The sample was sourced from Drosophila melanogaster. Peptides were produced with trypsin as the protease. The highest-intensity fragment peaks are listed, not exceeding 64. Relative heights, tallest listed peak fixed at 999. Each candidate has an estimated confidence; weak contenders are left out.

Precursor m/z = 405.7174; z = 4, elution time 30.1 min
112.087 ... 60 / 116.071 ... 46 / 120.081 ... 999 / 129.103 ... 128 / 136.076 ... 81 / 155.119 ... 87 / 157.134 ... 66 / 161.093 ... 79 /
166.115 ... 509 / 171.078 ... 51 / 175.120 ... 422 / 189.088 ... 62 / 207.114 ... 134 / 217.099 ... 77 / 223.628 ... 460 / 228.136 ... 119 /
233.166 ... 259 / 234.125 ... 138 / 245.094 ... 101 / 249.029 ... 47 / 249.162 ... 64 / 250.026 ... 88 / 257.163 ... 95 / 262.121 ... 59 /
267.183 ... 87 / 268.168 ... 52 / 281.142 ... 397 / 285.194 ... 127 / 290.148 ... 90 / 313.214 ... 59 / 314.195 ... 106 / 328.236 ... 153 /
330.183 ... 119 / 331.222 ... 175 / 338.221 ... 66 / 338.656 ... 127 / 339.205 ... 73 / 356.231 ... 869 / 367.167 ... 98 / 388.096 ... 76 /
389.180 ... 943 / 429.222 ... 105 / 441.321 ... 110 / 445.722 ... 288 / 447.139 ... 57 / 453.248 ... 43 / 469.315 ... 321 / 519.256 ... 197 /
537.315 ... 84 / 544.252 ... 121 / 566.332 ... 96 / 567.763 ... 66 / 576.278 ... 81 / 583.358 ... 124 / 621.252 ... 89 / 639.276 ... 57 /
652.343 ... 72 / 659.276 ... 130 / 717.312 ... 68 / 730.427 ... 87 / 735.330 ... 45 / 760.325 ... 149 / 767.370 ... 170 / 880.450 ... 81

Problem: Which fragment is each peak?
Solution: R-NH3 immonium = 112.087; F immonium = 120.081; y2++ = 166.115; y1+ = 175.120; y3++ = 223.628; internal IN = 228.136; internal NF-CO = 234.125; internal NF = 262.121; b3-H2O+ = 267.183; b3-NH3+ = 268.168; y4++ = 281.142; b3+ = 285.194; y2-H2O+ = 313.214; y2-NH3+ = 314.195; a4+ = 328.236; y2+ = 331.222; b4-H2O+ = 338.221; y5++ = 338.656; b4-NH3+ = 339.205; b4+ = 356.231; y6++ = 389.180; y3-NH3+ = 429.222; a5+ = 441.321; y7++ = 445.722; internal TDDD = 447.139; b5+ = 469.315; y8++ = 519.256; y4-NH3+ = 544.252; b6-NH3+ = 566.332; y9-NH3++ = 567.763; y9++ = 576.278; b6+ = 583.358; y5-NH3+ = 659.276; b7+ = 730.427; y6-NH3+ = 760.325

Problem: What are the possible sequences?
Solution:
#1 KGVAINFITDDDRR - 0.99